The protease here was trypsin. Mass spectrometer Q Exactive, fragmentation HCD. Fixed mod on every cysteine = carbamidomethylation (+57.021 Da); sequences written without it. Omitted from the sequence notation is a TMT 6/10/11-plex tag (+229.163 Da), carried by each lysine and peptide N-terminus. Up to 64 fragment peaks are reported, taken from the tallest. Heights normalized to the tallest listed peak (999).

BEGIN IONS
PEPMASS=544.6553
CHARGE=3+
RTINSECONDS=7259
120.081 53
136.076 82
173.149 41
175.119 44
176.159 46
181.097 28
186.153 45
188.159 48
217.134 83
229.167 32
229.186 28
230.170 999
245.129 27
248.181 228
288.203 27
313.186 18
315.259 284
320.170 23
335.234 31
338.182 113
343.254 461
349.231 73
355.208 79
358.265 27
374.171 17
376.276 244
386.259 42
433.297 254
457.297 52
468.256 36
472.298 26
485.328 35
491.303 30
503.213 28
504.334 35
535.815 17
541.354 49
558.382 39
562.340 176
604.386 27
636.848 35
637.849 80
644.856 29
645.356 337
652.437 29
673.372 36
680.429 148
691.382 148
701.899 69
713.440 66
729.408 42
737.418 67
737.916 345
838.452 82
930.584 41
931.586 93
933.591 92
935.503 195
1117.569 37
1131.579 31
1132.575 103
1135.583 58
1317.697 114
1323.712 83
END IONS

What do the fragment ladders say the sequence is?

From precursor m/z 544.6553 and charge 3+, the neutral mass comes to 1630.944 Da.

y ions in order from the C-terminus, measured from water plus a proton (19.018):
y1 376.276: +357.258 = K(+229.16)
y2 433.297: +57.021 = G
y3 562.340: +129.043 = E
y4 691.382: +129.042 = E
y5 838.452: +147.070 = F
y6 935.503: +97.051 = P
MH+ minus the last y ion: 696.45 = an open gap

b ions in order from the N-terminus, measured from a proton (1.007):
b1 343.254: +342.247 = L/I with the terminal +229.16
b3 541.354: +198.100 = possibly P + T

Across the two ladders, b 541.354 to the complement of y 935.503: 156.10 = R

Result: L[198.100]RPFEEGK, incomplete where a mass is shown. L stands for leucine or isoleucine, which have the same mass.

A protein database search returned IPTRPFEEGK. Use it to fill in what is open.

198.100: PT, 198.100 by calculation
Its calculated mass is 1630.945 Da, and the precursor gives 1630.944.

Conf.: 99%
Ion assignments: 120.081 = immonium F, 217.134 = int. PF-CO, 230.170 = cleaved tag, 245.129 = int. PF, 315.259 = a1, 343.254 = b1, 349.231 = b4++, 355.208 = int. PTR, 358.265 = y1-H2O, 374.171 = int. PFE, 376.276 = y1, 433.297 = y2, 468.256 = y6++, 503.213 = int. PFEE, 535.815 = b7++, 541.354 = b3, 562.340 = y3, 636.848 = y9-NH3++, 645.356 = y9++, 673.372 = y4-H2O, 680.429 = b4-NH3, 691.382 = y4, 838.452 = y5, 935.503 = y6